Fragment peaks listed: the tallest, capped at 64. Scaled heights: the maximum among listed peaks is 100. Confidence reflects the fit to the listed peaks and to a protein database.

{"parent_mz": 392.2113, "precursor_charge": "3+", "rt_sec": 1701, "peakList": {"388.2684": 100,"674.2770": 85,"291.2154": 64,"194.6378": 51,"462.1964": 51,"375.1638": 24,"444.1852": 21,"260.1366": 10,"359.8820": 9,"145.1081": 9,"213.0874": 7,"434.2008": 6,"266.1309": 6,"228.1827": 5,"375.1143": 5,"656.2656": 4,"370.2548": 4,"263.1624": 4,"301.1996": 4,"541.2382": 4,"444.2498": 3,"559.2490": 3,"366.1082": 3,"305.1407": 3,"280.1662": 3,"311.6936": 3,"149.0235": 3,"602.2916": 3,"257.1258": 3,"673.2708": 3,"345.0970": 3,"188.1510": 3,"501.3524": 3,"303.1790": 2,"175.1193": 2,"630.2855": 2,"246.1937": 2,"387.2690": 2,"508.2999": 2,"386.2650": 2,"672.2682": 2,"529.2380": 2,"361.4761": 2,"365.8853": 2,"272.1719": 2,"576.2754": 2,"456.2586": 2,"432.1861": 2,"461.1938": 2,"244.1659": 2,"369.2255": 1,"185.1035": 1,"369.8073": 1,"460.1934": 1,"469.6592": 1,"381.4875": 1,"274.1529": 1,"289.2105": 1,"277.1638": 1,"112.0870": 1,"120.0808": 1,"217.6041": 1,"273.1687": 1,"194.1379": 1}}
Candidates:
1. [iTRAQ4plex]-DDSPDLPK[iTRAQ4plex] (99%)
PTMs: an iTRAQ 4-plex tag on the N-terminus and an iTRAQ 4-plex tag on K8; Calculated monoisotopic mass: 1173.6121 Da; Precursor mass error: -0.0 ppm; Share of listed intensity explained: 79%; Bonds covered: 7 of 7; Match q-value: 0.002; From protein: Albumin (ALB, P02769); Location: 131-138; Order taken from the database: none
Peak labels: 291.2154 (y1 +K[iTRAQ4plex]) | 388.2684 (y2 +P) | 194.6378 (y2²⁺) | 501.3524 (y3 +L) | 260.1366 (b1 +[iTRAQ4plex]-D) | 375.1638 (b2 +D) | 462.1964 (b3 +S) | 559.2490 (b4 +P) | 674.2770 (b5 +D) | 370.2548 (y2-H2O) | 444.1852 (b3-H2O) | 541.2382 (b4-H2O) | 656.2656 (b5-H2O) | 434.2008 (a3) | 213.0874 (int(PD)) | 145.1081 (intact tag)

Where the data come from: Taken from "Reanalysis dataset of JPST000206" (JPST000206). The sample under study is from Homo sapiens. Conditions of this sample: strain: HCT116; material: cells; extract: IMAC phosphopeptide enrichment; itraq mix: metastatic clone (116, 117) and non-metastatic parent clone (114, 115). The protease here was trypsin. Instrument of acquisition: LTQ Orbitrap Velos.